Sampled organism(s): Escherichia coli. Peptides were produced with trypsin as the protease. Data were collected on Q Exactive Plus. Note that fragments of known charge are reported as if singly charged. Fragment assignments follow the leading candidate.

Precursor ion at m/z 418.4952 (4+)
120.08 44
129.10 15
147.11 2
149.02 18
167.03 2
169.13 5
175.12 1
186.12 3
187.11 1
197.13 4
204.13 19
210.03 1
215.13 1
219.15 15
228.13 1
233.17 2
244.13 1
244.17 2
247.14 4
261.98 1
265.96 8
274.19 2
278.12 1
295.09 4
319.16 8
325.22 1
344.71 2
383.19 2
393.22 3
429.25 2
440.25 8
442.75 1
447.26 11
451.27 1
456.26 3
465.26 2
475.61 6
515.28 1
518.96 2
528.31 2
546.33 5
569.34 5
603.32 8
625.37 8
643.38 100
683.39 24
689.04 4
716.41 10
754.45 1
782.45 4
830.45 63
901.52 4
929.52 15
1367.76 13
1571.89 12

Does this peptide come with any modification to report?
No.

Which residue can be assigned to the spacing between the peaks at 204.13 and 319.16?
That is a gap of 115.03, so it matches aspartate (D) (residue mass 115.03).

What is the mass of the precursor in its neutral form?
1669.952 Da, the result of (m/z minus 1.00728) times 4.

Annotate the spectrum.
{"y1 +K": 147.11, "y2 +G": 204.13, "y3 +D": 319.16, "y4 +K": 447.26, "y5 +V": 546.33, "y6 +P": 643.38, "y6^3": 215.13, "y13^3": 475.61, "y14 +F": 1571.89, "b2 +VF": 247.14, "b8": 929.52, "b8^2": 465.26, "y1-H2O": 129.10, "y2-H2O": 186.12, "y2-NH3": 187.11, "y4-H2O": 429.25, "y5-H2O": 528.31, "y6-H2O": 625.37, "b8-H2O^2": 456.26, "a2": 219.15, "a8": 901.52, "internal-VP-CO": 169.13, "internal-VP": 197.13, "internal-LN": 228.13, "internal-KD": 244.13, "internal-PVK": 325.22, "internal-PVKD": 440.25, "imm F": 120.08}

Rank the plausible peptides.
VFIRADLNVPVKDGK, probability 0.99

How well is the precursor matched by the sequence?
Taking 418.4952 as the calculated m/z, the error equals +0.1 ppm.

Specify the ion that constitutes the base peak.
At m/z 643.38: y6, corresponding to the last 6 residues (PVKDGK), charge 1+.

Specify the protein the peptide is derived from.
Phosphoglycerate kinase (pgk, Q8XD03), residues 16 to 30.

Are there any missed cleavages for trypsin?
Total missed: 2 (after R4 and K12).